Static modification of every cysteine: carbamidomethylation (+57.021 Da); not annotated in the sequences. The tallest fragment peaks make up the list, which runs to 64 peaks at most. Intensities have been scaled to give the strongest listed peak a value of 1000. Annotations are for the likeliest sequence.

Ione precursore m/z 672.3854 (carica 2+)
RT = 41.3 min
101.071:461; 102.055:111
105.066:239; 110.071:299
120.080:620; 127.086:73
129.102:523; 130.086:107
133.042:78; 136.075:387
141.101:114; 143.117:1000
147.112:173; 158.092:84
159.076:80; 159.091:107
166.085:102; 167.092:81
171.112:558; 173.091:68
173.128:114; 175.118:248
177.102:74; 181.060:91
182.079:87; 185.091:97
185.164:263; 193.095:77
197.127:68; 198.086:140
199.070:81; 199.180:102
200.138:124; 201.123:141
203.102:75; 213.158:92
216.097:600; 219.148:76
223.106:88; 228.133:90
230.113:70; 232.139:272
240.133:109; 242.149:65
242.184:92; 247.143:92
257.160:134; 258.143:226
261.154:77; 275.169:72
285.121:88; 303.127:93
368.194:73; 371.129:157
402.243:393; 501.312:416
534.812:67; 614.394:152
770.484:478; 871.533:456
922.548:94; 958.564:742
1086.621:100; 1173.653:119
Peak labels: y1 = 175.118; y2 = 232.139; y4 = 402.243; y5 = 501.312; y6 = 614.394; y8 = 770.484; y9 = 871.533; y10 = 958.564; y11 = 1086.621; y12 = 1173.653; b2 = 171.112; b3 = 258.143; y1-NH3 = 158.092; y11-H2O(2+) = 534.812; b3-H2O = 240.133; b4-H2O = 368.194; a2 = 143.117; internal-LS-CO = 173.128; internal-IV-CO = 185.164; internal-SQ-H2O = 198.086; internal-LS = 201.123; internal-IV = 213.158; internal-SQ = 216.097; internal-GLG = 228.133; internal-SQS = 303.127; imm. Q = 101.071
Plausible peptides:
  GLSQSTVGIVGLGR 99%
Molecular formula: C57H102N18O19 | Monoisotopic mass: 1342.7569 Da | Error: -0.5 ppm | Intensity explained: 59% | Cleavages seen: 10 of 13 | Neutral mass: 1342.756 Da | Termini: one end was not made by the enzyme

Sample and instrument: Sample conditions: material: liver. Cleaved with trypsin. Fragmentation used: HCD.